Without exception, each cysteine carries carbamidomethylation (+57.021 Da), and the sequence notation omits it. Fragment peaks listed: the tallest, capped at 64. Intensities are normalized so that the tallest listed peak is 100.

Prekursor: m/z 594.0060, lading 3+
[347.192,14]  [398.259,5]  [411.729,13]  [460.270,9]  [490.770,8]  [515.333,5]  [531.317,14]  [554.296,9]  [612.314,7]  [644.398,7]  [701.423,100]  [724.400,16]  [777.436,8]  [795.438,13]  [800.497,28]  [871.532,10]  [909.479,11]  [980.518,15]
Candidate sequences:
* TGPLGQGIANAVGLALAEK (firm)
Molecular formula: C78H134N22O25; Monoisotopic mass: 1778.9890 Da; Matched intensity: 87%; Bonds covered: 10 of 18; Neutral mass: 1778.996 Da; Specificity: one end was not made by the enzyme
Ion assignments:
[347.192,14][y_3]  [398.259,5][none]  [411.729,13][none]  [460.270,9][y_4]  [490.770,8][none]  [515.333,5][none]  [531.317,14][y_5]  [554.296,9][b_6]  [612.314,7][none]  [644.398,7][y_6]  [701.423,100][y_7]  [724.400,16][b_8]  [777.436,8][b_9-18]  [795.438,13][b_9]  [800.497,28][y_8]  [871.532,10][y_9]  [909.479,11][b_10]  [980.518,15][b_11]

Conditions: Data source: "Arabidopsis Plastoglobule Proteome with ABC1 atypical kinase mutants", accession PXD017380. The sample was sourced from Arabidopsis thaliana. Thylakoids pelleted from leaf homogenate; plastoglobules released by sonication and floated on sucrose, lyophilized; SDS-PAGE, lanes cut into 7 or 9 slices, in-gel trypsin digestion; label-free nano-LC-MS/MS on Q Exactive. Experimental condition: strain: Col-0; time: 2.5 weeks growth; medium: soil, 16 hour photoperiod. Digested with trypsin. Run on Q Exactive.